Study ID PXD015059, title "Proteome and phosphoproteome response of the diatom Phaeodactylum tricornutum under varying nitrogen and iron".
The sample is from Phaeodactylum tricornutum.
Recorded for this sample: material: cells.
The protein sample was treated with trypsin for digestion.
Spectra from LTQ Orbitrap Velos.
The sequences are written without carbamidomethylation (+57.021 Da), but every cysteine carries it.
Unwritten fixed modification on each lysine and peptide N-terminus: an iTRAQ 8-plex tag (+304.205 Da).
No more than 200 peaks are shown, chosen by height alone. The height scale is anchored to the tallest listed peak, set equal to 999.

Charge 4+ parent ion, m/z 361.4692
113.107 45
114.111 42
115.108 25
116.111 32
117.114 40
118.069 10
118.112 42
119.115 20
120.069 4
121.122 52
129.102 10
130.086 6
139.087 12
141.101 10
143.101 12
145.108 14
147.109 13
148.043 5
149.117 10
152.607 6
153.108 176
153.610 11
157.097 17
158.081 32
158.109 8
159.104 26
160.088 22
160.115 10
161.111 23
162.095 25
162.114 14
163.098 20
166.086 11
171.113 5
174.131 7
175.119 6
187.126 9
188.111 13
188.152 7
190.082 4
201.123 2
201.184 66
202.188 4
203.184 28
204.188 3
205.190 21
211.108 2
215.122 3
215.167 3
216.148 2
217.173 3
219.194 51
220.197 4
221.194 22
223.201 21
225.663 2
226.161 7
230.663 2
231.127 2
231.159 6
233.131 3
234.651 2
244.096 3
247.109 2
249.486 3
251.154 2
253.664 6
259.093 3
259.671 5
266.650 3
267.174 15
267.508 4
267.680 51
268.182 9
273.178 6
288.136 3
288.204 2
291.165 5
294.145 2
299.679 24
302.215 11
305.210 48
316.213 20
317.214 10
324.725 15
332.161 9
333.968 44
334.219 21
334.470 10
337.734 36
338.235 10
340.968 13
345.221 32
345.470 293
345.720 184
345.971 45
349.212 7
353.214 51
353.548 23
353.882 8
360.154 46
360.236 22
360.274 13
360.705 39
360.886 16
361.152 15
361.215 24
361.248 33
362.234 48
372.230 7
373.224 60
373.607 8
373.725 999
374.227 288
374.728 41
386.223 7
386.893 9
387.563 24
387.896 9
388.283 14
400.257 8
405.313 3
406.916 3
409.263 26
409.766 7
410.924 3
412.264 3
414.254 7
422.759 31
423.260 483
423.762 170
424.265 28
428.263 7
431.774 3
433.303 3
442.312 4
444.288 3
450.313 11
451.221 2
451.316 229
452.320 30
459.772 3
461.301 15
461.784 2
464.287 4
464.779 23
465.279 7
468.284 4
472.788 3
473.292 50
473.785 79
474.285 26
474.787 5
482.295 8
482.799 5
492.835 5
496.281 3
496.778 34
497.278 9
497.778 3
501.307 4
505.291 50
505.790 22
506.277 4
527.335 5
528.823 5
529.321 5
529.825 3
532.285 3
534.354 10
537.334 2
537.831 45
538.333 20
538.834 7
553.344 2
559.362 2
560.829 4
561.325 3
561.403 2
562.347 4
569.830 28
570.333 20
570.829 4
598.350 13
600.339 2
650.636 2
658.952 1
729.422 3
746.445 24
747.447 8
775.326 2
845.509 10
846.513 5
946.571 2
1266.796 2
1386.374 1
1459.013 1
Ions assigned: 451.316 = y1; 226.161 = y1 2+; 598.350 = y2; 299.679 = y2 2+; 349.212 = y3 2+; 231.159 = b1 2+; 259.671 = b2 2+; 316.213 = b3 2+; 746.445 = b4; 373.725 = b4 2+; 845.509 = b5; 423.260 = b5 2+; 496.778 = b6 2+; 433.303 = y1-H2O; 534.354 = y2-CH4SO; 267.680 = y2-CH4SO 2+; 291.165 = y2-NH3 2+; 317.214 = y3-CH4SO 2+; 501.307 = b2-NH3; 251.154 = b2-NH3 2+; 729.422 = b4-NH3; 414.254 = b5-H2O 2+; 345.470 = parent-CH4SO 4+; 171.113 = int. GL; 247.109 = int. VM[+15.9949]; 305.210 = cleaved tag; 113.107 = reporter ion; 114.111 = reporter ion; 115.108 = reporter ion; 116.111 = reporter ion; 117.114 = reporter ion; 118.112 = reporter ion; 119.115 = reporter ion; 121.122 = reporter ion; 268.182 = y2-CH4SO 2+ isotope; 345.720 = parent-CH4SO 4+ isotope; 345.971 = parent-CH4SO 4+ 2nd isotope; 374.227 = b4 2+ isotope; 374.728 = b4 2+ 2nd isotope; 423.762 = b5 2+ isotope; 424.265 = b5 2+ 2nd isotope; 452.320 = y1 isotope; 497.278 = b6 2+ isotope; 497.778 = b6 2+ 2nd isotope; 747.447 = b4 isotope; 846.513 = b5 isotope
Peptide: RGLDVM[+15.9949]K
ID confidence: good, 90%
Modifications: oxidation on M6 | Molecular formula: C48[13C]14H111N17[15N]2O17S | Backbone bonds with an ion: 6 of 6 | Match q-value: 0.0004 | From protein: Coronin (PTTT1_LOCUS38419, A0A8J9SC02) | Precursor neutral mass: 1441.848 Da